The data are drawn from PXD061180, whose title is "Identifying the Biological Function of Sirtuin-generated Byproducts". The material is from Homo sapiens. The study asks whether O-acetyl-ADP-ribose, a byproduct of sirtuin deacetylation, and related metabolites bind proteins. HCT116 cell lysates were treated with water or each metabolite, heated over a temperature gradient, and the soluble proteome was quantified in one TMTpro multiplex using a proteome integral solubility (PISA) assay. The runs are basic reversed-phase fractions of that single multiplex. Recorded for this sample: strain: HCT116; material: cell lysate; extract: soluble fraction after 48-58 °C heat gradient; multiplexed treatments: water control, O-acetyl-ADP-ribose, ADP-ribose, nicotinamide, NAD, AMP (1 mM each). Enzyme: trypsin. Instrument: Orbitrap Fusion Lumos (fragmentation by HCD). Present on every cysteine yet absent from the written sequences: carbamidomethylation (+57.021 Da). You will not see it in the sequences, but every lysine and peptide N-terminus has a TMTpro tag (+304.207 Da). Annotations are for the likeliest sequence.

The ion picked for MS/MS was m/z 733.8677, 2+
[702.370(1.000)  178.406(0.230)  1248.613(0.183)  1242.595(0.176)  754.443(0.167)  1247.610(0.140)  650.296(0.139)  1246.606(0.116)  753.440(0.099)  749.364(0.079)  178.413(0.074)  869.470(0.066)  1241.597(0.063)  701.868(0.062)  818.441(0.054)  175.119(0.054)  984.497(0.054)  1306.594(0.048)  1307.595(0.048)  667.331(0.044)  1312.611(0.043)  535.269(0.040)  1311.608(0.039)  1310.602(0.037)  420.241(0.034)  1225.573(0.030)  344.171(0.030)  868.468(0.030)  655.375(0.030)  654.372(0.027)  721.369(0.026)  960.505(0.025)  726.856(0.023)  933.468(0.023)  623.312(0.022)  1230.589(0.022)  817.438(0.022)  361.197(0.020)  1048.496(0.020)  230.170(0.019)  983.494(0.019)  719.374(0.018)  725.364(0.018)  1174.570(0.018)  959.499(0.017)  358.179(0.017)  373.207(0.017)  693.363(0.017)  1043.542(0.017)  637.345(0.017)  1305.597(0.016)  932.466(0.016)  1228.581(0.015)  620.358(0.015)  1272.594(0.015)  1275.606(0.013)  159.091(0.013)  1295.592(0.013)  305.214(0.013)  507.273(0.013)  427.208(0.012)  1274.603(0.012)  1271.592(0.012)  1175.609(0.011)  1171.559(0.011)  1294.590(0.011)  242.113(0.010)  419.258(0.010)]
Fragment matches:
ion	m/z
y1+ +R	175.119
y2+ +W	361.197
y6+	817.438
y7+ +D	932.466
b1+ +D	420.241
b2+ +D	535.269
b3+ +D	650.296
b4+ +V	749.364
b6+ +PL	959.499
y2-NH3+	344.171
y5-CH4SO+	654.372
y6-CH4SO+	753.440
y7-CH4SO+	868.468
y8-CH4SO+	983.494
b8-H2O+	1274.603
a2+	507.273
a4+	721.369
parent-CH4SO++	701.868
imm(W)	159.091
whole tag	305.214
b8-H2O+ iso1	1275.606
Rank 1: DDDVPLM(ox)WR
Chance of being right: 0.90
Not ruled out: none close
Modified residues: oxidation on M7 | Molecular formula: C58[13C]7H100N14[15N]2O20S | Calculated monoisotopic mass: 1465.7196 Da | Precursor mass error: +0.8 ppm | Explained intensity: 20% | Bond coverage: 7 of 8 | Observed mass: 1465.721 Da